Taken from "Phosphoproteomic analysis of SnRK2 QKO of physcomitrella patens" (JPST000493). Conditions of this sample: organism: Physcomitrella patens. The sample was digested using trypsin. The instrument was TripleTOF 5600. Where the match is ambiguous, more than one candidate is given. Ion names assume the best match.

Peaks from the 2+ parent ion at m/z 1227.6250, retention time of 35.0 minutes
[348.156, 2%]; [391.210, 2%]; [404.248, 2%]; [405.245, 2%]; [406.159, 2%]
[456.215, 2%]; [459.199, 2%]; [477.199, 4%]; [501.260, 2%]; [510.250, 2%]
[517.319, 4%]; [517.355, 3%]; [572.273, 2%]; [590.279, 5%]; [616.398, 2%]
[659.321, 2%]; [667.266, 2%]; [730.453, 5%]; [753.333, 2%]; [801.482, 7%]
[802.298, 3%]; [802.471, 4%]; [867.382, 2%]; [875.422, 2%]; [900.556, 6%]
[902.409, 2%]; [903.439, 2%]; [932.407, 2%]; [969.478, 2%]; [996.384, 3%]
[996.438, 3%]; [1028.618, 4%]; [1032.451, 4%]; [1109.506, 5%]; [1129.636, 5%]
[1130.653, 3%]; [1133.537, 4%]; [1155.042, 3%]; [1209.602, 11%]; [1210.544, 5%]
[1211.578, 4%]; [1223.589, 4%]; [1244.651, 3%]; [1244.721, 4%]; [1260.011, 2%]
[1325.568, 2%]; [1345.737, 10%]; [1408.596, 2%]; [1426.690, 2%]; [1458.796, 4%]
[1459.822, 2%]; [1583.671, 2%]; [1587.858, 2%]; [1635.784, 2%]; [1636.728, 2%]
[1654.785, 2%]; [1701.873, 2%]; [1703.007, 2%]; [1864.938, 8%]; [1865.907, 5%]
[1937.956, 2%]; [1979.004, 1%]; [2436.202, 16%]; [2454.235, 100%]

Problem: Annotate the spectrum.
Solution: y4 at 404.248 | y6 at 616.398 | y7 at 730.453 | y8 at 801.482 | y9 at 900.556 | y10 at 1028.618 | y11 at 1129.636 | y13 at 1345.737 | y14 at 1458.796 | y15 at 1587.858 | y16 at 1701.873 | y17 at 1864.938 | b3 at 406.159 | b4 at 477.199 | b5 at 590.279 | b6 at 753.333 | b7 at 867.382 | b8 at 996.438 | b9 at 1109.506 | b10 at 1210.544 | b11 at 1325.568 | b5-H2O at 572.273 | b12-H2O at 1408.596 | b14-H2O at 1635.784 | b14-NH3 at 1636.728 | p at 2454.235 | FEA internal at 348.156

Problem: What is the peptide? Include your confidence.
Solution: EFEAIYNELTDTQVANVISAVK
Confidence: high, 99%